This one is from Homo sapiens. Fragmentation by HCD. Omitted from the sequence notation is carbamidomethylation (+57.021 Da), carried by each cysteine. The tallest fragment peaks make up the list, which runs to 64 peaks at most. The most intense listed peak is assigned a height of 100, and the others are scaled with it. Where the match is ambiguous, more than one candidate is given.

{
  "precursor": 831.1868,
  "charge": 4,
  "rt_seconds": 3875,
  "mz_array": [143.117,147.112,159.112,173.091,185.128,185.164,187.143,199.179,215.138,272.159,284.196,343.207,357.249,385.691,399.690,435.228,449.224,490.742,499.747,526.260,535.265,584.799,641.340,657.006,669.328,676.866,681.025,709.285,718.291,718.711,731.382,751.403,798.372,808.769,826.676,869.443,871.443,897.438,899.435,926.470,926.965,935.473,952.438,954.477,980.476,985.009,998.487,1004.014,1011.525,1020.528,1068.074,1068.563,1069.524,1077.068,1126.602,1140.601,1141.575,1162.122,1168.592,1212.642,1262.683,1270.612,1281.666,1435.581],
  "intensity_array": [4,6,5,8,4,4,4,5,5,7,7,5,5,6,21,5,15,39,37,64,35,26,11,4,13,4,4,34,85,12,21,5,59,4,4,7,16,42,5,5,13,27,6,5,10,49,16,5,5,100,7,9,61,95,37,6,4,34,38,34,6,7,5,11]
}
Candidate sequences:
1. SVRPNDEVTAVLAVQTELKECM(+15.99)VVKTYLI: strong
Chemical formula: C145H245N37O47S2
Cleavages seen: 9 of 28
Protein match: Prolactin-inducible protein (PIP, P12273)
Position in protein: 45-73
Taxon: Homo sapiens
Residues the ladder does not order: S1-R3, P4-D6, V14-I29
Fragment assignments: 681.025 = y17(3+), 1262.683 = y22(2+), 343.207 = b3, 669.328 = b6, 798.372 = b7, 399.690 = b7(2+), 897.438 = b8, 449.224 = b8(2+), 998.487 = b9, 499.747 = b9(2+), 1069.524 = b10, 535.265 = b10(2+), 1168.592 = b11, 584.799 = b11(2+), 1281.666 = b12, 641.340 = b12(2+), 676.866 = b13(2+), 1068.563 = y18-H2O(2+), 980.476 = b9-H2O, 490.742 = b9-H2O(2+), 526.260 = b10-H2O(2+), 159.112 = a2, 869.443 = a8, 1140.601 = a11, 173.091 = int. TA, 185.128 = int. LA, 272.159 = int. VTA, 284.196 = int. AVL